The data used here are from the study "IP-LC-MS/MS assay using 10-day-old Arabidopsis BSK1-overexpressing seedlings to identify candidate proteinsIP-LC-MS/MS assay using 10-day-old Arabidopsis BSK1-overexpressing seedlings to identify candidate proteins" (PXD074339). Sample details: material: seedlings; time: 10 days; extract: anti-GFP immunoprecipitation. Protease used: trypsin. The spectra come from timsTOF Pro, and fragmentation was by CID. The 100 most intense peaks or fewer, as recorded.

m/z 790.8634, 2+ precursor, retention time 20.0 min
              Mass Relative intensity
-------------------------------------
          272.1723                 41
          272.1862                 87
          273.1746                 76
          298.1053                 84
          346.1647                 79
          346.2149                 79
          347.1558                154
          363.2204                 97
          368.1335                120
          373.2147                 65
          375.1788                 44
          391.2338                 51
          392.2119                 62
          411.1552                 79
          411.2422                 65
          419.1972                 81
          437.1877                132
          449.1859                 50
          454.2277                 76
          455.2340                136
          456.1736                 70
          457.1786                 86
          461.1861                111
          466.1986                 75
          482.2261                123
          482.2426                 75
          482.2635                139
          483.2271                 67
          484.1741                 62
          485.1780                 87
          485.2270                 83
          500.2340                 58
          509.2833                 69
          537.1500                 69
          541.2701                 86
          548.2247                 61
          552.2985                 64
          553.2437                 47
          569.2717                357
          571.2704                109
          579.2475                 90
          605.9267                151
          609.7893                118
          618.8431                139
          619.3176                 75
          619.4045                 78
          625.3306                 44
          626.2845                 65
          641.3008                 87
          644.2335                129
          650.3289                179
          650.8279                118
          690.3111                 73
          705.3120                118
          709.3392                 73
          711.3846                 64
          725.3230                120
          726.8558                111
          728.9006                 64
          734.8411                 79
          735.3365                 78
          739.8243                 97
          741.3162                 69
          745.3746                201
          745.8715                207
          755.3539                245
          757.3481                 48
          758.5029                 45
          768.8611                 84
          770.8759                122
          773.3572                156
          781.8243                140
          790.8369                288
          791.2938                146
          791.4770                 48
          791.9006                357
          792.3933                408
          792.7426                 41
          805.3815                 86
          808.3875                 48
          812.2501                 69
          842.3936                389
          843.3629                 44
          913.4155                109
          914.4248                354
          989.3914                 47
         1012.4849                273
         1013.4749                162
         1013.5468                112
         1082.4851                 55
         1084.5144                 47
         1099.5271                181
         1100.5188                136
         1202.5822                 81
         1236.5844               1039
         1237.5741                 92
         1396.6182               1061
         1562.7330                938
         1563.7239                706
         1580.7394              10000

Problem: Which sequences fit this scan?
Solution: LAC[Carbamidomethyl]HSVASWC[Carbamidomethyl]HPR (99%)

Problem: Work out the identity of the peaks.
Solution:
- 272.1723: y2
- 392.2119: y3-17
- 454.2277: a4
- 482.2261: b4
- 483.2271: b4 M+1
- 569.2717: y4
- 609.7893: y10-18^2
- 725.3230: y12-18^2
- 755.3539: y5
- 808.3875: b8-18
- 842.3936: y6
- 913.4155: y7
- 1012.4849: b9
- 1099.5271: y9
- 1236.5844: y10
- 1396.6182: y11
- 1580.7394: prec

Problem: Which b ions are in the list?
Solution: b4 and b9.

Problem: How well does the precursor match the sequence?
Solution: Calculation gives m/z 790.8641, hence an error of -0.9 ppm.

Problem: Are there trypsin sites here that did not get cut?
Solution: No site was missed.